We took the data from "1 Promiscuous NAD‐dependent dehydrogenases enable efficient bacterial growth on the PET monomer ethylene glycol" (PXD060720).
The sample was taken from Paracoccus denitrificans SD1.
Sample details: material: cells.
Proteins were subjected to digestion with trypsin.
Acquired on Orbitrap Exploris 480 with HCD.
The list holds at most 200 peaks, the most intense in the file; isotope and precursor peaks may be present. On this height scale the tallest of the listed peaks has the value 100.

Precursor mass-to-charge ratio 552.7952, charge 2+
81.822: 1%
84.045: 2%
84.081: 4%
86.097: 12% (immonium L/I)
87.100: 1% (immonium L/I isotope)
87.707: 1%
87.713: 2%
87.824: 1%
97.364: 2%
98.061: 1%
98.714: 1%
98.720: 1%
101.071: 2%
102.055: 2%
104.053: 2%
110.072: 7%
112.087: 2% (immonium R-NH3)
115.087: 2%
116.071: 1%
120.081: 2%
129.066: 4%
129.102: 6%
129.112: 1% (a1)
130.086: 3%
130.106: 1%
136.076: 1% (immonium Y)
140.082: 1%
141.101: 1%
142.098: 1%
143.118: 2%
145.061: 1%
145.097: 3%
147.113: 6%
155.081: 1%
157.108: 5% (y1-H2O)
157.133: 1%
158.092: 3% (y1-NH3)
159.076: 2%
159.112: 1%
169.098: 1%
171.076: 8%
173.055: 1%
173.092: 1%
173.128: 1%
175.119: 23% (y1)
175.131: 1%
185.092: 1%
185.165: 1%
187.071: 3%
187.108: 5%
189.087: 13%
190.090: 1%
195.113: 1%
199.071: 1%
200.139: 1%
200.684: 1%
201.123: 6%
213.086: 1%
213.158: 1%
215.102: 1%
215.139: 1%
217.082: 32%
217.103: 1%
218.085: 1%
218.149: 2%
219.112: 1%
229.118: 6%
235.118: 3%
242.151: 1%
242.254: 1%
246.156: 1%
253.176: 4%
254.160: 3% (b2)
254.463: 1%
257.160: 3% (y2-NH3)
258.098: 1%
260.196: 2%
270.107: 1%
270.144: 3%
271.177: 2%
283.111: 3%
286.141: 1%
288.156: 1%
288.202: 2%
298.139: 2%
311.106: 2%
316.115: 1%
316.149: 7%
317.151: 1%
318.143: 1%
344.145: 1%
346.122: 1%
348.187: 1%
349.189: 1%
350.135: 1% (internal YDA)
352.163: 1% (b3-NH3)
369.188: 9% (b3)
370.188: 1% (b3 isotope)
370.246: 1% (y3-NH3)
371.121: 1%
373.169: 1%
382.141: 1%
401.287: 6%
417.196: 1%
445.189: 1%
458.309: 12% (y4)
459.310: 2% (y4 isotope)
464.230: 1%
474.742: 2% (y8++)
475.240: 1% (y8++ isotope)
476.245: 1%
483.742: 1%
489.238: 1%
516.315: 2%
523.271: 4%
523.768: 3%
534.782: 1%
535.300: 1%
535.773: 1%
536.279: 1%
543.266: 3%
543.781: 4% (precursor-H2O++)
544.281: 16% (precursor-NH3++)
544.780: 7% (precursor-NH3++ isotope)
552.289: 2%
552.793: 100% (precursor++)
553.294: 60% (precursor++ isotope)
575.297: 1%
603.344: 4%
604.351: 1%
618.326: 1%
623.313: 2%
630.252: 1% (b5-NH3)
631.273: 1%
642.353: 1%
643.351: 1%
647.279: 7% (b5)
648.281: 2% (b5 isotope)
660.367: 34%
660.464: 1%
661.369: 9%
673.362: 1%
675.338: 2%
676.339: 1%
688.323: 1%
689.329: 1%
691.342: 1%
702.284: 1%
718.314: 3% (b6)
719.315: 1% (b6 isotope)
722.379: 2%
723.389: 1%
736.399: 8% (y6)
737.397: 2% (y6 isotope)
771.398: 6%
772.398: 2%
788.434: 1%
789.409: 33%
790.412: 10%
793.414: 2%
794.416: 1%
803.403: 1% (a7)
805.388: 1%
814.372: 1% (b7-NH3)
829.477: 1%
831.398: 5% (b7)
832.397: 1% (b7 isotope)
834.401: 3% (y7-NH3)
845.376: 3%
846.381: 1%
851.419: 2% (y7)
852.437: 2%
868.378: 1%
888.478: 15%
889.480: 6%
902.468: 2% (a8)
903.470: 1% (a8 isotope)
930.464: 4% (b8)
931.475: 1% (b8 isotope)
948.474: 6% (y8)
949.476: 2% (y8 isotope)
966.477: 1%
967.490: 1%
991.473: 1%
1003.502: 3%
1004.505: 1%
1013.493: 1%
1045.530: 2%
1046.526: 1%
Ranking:
1. RPDYDALVR - high, 99%
Modifications: none
Error: +3.2 ppm
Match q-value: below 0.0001
Taxon: Paracoccus denitrificans
Precursor neutral mass: 1103.576 Da